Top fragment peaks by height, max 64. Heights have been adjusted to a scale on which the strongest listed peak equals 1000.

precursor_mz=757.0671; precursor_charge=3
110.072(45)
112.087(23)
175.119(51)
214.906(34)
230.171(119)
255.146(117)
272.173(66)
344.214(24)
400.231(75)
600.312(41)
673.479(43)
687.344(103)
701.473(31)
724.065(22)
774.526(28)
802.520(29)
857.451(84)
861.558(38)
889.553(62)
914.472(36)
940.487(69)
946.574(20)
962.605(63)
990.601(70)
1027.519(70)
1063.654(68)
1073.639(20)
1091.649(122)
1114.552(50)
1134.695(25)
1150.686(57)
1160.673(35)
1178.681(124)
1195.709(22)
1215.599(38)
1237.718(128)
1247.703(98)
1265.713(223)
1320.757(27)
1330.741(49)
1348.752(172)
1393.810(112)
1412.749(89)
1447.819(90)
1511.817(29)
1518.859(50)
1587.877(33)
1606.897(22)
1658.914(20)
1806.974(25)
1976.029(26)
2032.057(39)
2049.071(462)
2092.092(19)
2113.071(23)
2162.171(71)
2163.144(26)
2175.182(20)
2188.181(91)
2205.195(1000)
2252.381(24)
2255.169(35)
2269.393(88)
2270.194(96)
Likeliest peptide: (tmt)-NK(tmt)TSTTSSM(ox)VASAEQPR
P(correct): 99%
Modified residues: a TMT 6/10/11-plex tag on the N-terminus, a TMT 6/10/11-plex tag on K2 and oxidation on M9; Calculated mass: 2268.1786 Da; Error: +0.4 ppm; Bond coverage: 15 of 16; Observed mass: 2268.179 Da
Explained peaks: 1265.713 -> b8 | 1348.752 -> b9-CH4SO | 1237.718 -> a8 | 1178.681 -> b7 | 1091.649 -> b6 | 230.171 -> cleaved tag | 255.146 -> y2-NH3 | 687.344 -> y6 | 1247.703 -> b8-H2O | 1447.819 -> b10-CH4SO | 1412.749 -> b9 | 857.451 -> y8 | 400.231 -> y3 | 990.601 -> b5 | 1027.519 -> y10-CH4SO | 940.487 -> y9-CH4SO | 1063.654 -> a6 | 272.173 -> y2 | 962.605 -> a5 | 889.553 -> b4 | 1150.686 -> a7 | 175.119 -> y1 | 1114.552 -> y11-CH4SO | 1518.859 -> b11-CH4SO | 673.479 -> a2 | 600.312 -> y5 | 1215.599 -> y12-CH4SO | 861.558 -> a4 | 1160.673 -> b7-H2O | 701.473 -> b2 | 802.520 -> b3 | 1511.817 -> b10 | 774.526 -> a3 | 344.214 -> b1 | 112.087 -> imm R-NH3 | 1073.639 -> b6-H2O

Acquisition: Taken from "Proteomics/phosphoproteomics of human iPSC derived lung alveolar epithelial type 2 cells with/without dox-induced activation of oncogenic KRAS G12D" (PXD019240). The sample is from Homo sapiens. Proteins were digested with trypsin. MS used: Q Exactive HF-X. Fragment m/z values are singly charged equivalents where a charge could be assigned, and as recorded otherwise.